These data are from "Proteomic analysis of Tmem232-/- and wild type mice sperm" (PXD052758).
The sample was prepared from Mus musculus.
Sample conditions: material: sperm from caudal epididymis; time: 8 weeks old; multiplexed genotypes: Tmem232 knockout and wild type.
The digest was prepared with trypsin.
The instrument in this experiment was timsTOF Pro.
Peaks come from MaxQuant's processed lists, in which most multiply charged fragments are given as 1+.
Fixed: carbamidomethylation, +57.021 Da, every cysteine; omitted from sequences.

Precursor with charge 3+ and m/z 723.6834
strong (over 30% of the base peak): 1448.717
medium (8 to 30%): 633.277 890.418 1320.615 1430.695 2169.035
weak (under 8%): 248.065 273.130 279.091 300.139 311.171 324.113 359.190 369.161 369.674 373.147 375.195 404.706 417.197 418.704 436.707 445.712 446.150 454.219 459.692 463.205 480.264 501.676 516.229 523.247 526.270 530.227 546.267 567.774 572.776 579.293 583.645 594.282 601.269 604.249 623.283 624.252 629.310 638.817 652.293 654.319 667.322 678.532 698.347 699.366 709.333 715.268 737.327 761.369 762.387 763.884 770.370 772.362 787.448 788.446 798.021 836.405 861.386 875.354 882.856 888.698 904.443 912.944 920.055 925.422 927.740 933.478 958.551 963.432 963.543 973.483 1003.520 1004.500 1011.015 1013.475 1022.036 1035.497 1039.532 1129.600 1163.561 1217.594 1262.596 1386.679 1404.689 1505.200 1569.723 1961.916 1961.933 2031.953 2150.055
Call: HAHYDLVAQMLEKEEAER (prob. 99%)
Modifications: none; Elemental formula: C93H145N27O31S; Explained intensity: 23%; Cleavages seen: 12 of 17; From protein: RIB43A-like with coiled-coils protein 1 (Ribc1, Q9D0B8); Position in protein: 70-87; Protein's organism: Mus musculus; Observed mass: 2168.028 Da
Peaks accounted for:
2169.04,precursor
890.42,y7
633.28,y5
1035.50,b9
654.32,y16³⁺
667.32,y11²⁺
2031.95,y17
418.70,b7²⁺
761.37,y6
836.41,b7
737.33,b6
623.28,y10-NH3²⁺
624.25,b5
436.71,y7-H2O²⁺
1262.60,y10
567.77,y9²⁺
454.22,b8²⁺
1003.52,y8
445.71,y7²⁺
375.20,y3